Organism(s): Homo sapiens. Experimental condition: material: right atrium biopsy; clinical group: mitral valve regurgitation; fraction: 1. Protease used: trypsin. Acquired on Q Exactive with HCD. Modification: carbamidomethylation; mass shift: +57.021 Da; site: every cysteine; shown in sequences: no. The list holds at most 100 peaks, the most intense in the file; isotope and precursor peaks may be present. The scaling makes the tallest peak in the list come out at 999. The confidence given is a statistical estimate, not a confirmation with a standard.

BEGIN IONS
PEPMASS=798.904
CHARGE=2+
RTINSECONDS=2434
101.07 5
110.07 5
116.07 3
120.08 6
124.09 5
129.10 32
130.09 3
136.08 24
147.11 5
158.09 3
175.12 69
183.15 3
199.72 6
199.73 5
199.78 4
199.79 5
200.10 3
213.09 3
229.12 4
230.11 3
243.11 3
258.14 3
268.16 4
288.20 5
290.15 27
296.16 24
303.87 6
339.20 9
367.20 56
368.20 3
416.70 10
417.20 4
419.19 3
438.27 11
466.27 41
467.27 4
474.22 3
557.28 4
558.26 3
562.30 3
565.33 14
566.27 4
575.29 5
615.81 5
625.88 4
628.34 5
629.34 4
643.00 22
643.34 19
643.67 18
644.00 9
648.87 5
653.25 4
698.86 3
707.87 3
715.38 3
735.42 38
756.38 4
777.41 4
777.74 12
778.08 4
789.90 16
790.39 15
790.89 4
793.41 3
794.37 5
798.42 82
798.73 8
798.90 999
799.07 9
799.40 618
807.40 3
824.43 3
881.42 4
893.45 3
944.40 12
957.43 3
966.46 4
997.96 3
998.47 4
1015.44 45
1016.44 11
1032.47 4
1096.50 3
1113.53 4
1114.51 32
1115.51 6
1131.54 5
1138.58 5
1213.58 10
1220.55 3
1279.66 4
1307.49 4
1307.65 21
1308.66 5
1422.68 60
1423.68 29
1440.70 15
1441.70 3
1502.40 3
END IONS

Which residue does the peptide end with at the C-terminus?
Arginine (R)

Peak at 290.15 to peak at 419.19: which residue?
The separation is 129.04, consistent with glutamate (E) at residue mass 129.04.

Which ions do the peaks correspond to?
175.12 -> y1 +R | 290.15 -> y2 +D | 419.19 -> y3 +E | 575.29 -> y4 +R | 1032.47 -> y8 | 1131.54 -> y9 +V | 566.27 -> y9 2+ | 615.81 -> y10 2+ +V | 707.87 -> y12 2+ +LA | 296.16 -> b3 +[-17.0265]-QAL | 367.20 -> b4 +A | 466.27 -> b5 +V | 565.33 -> b6 +V | 1307.65 -> b12 | 1422.68 -> b13 +D | 158.09 -> y1-NH3 | 557.28 -> y4-H2O | 558.26 -> y4-NH3 | 944.40 -> y7-NH3 | 1015.44 -> y8-NH3 | 1113.53 -> y9-H2O | 1114.51 -> y9-NH3 | 1213.58 -> y10-NH3 | 698.86 -> y12-H2O 2+ | 268.16 -> a3 | 339.20 -> a4 | 438.27 -> a5 | 1279.66 -> a12 | 789.90 -> precursor-H2O 2+ | 798.90 -> precursor 2+ | 101.07 -> Q immonium | 368.20 -> b4 isotope | 467.27 -> b5 isotope | 790.39 -> precursor-H2O 2+ isotope | 799.40 -> precursor 2+ isotope | 1016.44 -> y8-NH3 isotope | 1115.51 -> y9-NH3 isotope | 1308.66 -> b12 isotope | 1423.68 -> b13 isotope

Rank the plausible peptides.
[-17.0265]-QALAVVAEQEREDR
Confidence: almost certain, 99%
Not ruled out: none

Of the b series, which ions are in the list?
b3, b4, b5, b6, b12 and b13.

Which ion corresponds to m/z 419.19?
The ion observed at m/z 419.19 is y3. It represents the last 3 residues (EDR), charge 1+.

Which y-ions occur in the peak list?
y1, y2, y3, y4, y8, y9, y10 and y12.

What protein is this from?
Tumor necrosis factor alpha-induced protein 2 (TNFAIP2, Q03169), residues 153 to 166.